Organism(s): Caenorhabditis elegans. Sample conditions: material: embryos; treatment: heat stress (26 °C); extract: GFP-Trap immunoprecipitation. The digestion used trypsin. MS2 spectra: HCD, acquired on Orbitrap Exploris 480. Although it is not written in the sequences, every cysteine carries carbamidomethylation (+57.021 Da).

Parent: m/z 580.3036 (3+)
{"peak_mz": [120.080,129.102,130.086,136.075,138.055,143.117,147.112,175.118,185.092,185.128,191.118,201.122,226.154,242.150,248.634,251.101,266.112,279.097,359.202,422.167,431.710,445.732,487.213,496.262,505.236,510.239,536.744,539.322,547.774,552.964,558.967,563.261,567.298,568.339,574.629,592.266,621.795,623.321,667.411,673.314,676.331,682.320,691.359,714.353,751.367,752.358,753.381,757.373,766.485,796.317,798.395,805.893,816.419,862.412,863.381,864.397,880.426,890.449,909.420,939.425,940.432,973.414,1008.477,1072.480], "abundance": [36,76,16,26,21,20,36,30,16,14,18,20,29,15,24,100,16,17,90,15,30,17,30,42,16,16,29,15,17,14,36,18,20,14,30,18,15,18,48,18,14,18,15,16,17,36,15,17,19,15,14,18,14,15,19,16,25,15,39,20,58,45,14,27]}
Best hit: KPSIAAVVGSM(ox)DAHPSR, 0.99
PTMs: oxidation on M11
Explained intensity: 38%
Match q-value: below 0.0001
Neutral mass: 1737.889 Da
Assigned peaks:
y(1): 175.118
y(3): 359.202
y(4): 496.262
y(4)++: 248.634
y(5): 567.298
y(6): 682.320
y(9): 973.414
y(9)++: 487.213
y(10): 1072.480
y(10)++: 536.744
y(12)++: 621.795
y(15)++: 757.373
y(16)++: 805.893
b(2): 226.154
b(6): 568.339
b(7): 667.411
b(8): 766.485
y(10)-CH4SO: 1008.477
precursor-CH4SO+++: 558.967
precursor-NH3+++: 574.629
int AAV: 242.150